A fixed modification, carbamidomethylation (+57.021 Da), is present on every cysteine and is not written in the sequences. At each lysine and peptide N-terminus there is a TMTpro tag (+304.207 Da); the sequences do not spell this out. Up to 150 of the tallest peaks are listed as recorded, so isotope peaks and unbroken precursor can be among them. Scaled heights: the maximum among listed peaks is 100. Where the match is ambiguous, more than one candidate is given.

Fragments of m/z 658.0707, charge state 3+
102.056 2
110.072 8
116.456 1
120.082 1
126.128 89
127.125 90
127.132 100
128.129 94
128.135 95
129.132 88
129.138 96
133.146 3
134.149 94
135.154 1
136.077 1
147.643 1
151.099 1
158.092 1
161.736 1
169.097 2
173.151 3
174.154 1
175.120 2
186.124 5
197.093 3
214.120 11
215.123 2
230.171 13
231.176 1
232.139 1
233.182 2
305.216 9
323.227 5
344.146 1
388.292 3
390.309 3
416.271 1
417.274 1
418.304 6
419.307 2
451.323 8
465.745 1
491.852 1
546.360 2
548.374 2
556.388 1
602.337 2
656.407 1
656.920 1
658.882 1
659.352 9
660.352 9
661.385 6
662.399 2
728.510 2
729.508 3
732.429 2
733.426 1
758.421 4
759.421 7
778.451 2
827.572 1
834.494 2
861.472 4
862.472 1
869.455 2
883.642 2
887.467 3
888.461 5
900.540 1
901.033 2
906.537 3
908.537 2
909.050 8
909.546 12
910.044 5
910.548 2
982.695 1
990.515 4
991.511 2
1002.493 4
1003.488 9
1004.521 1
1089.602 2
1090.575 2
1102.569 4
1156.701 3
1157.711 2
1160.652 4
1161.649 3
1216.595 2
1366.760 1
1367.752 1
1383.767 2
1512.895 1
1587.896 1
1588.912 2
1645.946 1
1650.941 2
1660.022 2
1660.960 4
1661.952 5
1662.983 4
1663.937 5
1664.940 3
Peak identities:
451.323	y1 +K
982.695	y3 +VK
491.852	y3++
656.407	y6++ +AEE
418.304	b1 +L
546.360	b2 +Q
661.385	b3 +D
732.429	b4 +A
861.472	b5 +E
990.515	b6 +E
390.309	a1
102.056	immonium E
305.216	whole tag
126.128	reporter ion
127.125	reporter ion
127.132	reporter ion
128.129	reporter ion
128.135	reporter ion
129.132	reporter ion
129.138	reporter ion
133.146	reporter ion
134.149	reporter ion
135.154	reporter ion
419.307	b1 M+1
733.426	b4 M+1
862.472	b5 M+1
991.511	b6 M+1
Peptide: LQDAEEVKK (99%)
Mods: only the fixed ones; Calculated monoisotopic mass: 1971.1822 Da; Precursor error: +4.1 ppm; Matched intensity: 77%; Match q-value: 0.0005; Residues the ladder does not order: V7-K8

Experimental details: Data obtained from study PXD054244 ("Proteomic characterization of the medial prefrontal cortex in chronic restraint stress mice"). Sample: Mus musculus. The sample: material: medial prefrontal cortex. Proteins were cut into peptides with trypsin. Instrument for these spectra: Orbitrap Fusion Lumos.